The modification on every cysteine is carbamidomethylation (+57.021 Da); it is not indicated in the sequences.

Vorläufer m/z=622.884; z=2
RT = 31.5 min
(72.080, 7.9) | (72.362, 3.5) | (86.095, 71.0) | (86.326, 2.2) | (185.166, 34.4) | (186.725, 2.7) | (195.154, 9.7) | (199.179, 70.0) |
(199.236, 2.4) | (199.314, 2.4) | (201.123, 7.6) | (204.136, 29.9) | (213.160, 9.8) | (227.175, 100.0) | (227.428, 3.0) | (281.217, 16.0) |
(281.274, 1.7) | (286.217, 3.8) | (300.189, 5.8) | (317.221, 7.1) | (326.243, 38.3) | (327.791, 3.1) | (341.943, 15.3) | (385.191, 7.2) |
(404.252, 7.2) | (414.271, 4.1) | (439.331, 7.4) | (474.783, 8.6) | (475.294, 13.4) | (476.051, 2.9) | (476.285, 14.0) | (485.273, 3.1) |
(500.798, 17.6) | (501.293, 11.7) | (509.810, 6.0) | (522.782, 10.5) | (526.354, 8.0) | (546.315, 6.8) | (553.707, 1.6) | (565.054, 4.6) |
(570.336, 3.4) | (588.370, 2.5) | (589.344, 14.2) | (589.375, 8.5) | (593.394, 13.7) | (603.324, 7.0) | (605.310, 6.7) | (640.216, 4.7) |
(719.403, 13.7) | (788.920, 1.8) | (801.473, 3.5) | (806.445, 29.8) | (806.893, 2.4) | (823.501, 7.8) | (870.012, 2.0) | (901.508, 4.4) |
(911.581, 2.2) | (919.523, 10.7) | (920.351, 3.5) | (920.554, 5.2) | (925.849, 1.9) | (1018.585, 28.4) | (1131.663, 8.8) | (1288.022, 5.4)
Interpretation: LLVISMLASLGK, probability 99%
PTMs: none
Molecular formula: C57H105N13O15S
Explained intensity: 72%
Cleavages seen: 10 of 11
Protein: Maestro heat like repeat family member 2B (MROH2B, F7AX38)
Assignments:
72.080 imm. V
86.095 imm. L/I
185.166 int. LV-CO
199.179 a2
201.123 int. IS
204.136 y2
213.160 int. LV
227.175 b2
300.189 y3-NH3
317.221 y3
326.243 b3
404.252 y4
439.331 b4
475.294 y5
500.798 y10-H2O 2+
501.293 y10-NH3 2+
509.810 y10 2+
526.354 b5
588.370 y6
719.403 y7
806.445 y8
823.501 b8-H2O
901.508 y9-H2O
919.523 y9
1018.585 y10
1131.663 y11

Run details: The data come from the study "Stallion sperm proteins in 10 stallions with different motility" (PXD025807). Organism: Equus caballus. Experimental condition: material: spermatozoa; method: reversed-phase UHPLC, positive ESI, Q-TOF, auto MS/MS, label-free. enzyme=trypsin. Fragmentation type: CID.